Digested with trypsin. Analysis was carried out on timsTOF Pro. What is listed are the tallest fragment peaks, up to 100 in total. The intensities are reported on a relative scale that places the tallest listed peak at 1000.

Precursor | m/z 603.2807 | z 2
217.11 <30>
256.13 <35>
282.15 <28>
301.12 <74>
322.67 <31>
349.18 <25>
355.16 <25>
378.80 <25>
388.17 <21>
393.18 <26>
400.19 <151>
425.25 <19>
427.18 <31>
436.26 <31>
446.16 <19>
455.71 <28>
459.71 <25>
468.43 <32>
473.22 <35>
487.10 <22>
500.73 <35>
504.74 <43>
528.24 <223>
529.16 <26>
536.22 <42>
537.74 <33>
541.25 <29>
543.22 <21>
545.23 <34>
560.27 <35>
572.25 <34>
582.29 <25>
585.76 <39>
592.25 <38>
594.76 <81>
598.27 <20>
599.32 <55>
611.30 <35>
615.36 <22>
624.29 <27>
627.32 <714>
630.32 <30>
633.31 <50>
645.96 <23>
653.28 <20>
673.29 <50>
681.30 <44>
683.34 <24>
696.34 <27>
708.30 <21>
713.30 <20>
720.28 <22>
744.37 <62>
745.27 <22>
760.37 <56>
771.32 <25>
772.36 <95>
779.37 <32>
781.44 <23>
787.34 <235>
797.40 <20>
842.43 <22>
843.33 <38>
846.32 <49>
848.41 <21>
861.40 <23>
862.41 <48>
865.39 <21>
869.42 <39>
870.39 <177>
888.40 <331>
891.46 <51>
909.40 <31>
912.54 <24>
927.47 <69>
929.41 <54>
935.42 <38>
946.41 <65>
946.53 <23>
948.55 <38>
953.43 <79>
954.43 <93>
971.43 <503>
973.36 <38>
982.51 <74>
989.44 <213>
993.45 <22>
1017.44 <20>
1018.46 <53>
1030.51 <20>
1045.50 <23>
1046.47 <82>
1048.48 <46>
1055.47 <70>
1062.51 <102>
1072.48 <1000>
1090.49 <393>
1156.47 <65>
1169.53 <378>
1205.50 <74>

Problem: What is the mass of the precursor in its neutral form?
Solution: 1204.547 Da, i.e. (m/z − 1.00728) × 2.

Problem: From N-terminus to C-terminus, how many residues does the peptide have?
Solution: The peptide is 10 residues long.

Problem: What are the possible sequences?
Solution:
  YHVQVC(cam)TTTP 99%

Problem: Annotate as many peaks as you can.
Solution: b3 = 400.19; precursor-NH3++ = 594.76; a5 = 599.32; b5 = 627.32; b6 = 787.34; b7-H2O = 870.39; b7 = 888.40; b8-H2O = 971.43; b8 = 989.44; b9-H2O = 1072.48; b9 = 1090.49

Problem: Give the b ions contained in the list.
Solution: b3, b5, b6, b7, b8 and b9.

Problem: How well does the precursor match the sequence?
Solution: The m/z calculates to 603.2846, so the error is -6.5 ppm.